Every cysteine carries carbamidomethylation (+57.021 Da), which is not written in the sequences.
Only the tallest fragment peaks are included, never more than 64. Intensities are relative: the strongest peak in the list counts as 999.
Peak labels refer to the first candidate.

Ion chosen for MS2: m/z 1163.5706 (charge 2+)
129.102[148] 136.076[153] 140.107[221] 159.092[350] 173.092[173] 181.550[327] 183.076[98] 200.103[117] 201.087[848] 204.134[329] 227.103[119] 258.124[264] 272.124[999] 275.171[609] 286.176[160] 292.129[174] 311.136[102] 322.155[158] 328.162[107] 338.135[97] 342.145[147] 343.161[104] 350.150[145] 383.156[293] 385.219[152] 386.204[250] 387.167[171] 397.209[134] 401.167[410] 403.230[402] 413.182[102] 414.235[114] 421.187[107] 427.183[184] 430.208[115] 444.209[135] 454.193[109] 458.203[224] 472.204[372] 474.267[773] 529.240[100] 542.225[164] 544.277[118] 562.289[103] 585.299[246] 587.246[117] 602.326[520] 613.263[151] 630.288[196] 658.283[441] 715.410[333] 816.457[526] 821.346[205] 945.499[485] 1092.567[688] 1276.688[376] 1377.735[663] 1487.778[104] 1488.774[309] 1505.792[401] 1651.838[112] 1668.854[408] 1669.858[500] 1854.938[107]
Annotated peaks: y2 at 204.134, y3 at 275.171, y4 at 403.230, y5 at 474.267, y6 at 602.326, y7 at 715.410, y8 at 816.457, y9 at 945.499, y10 at 1092.567, y11 at 1276.688, y12 at 1377.735, y13 at 1505.792, y14 at 1668.854, y15 at 1854.938, b2 at 201.087, b3 at 272.124, b4 at 401.167, b5 at 472.204, b6 at 658.283, b7 at 821.346, y1-H2O at 129.102, y4-H2O at 385.219, y4-NH3 at 386.204, y6-NH3 at 585.299, y13-H2O at 1487.778, y13-NH3 at 1488.774, y14-NH3 at 1651.838, b2-H2O at 183.076, b4-H2O at 383.156, b5-H2O at 454.193, a2 at 173.092, a5 at 444.209, a6 at 630.288, internal QA at 200.103, internal AW at 258.124, internal TK(+56.03) at 286.176, internal YQ at 292.129, internal WY-CO at 322.155, internal QAQ at 328.162, internal WY at 350.150, internal EAW at 387.167, internal QTK(+56.03) at 414.235, internal AWY at 421.187, internal AEAW at 458.203, internal TK(+56.03)FE at 562.289, immonium Y at 136.076, immonium W at 159.092, y14 M+1 at 1669.858
Hits:
1. AEAEAWYQTK(+56.03)FETLQAQAGK	very likely
Chemical formula: C105H156N26O34
Theoretical neutral mass: 2325.1277 Da
Mass error: -0.5 ppm
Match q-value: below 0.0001
From protein: Keratin, type II cytoskeletal 7 (KRT7, P08729)
Location: 277-296
Protein's organism: Homo sapiens
Precursor neutral mass: 2325.127 Da
Stretches of unproven order: A1-E2, G19-K20

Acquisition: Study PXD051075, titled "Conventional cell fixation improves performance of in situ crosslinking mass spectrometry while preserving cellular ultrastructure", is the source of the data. Species listed for the study: Escherichia coli and Homo sapiens. Sample details: strain: A549; material: cells; treatment: no fixation; dose: 1 mM labeling reagent; time: 30 min labeling; medium: Ham's F-12K with 10% FBS. The peptides come from proteins digested with trypsin. Fragmentation: HCD; instrument: Orbitrap Eclipse.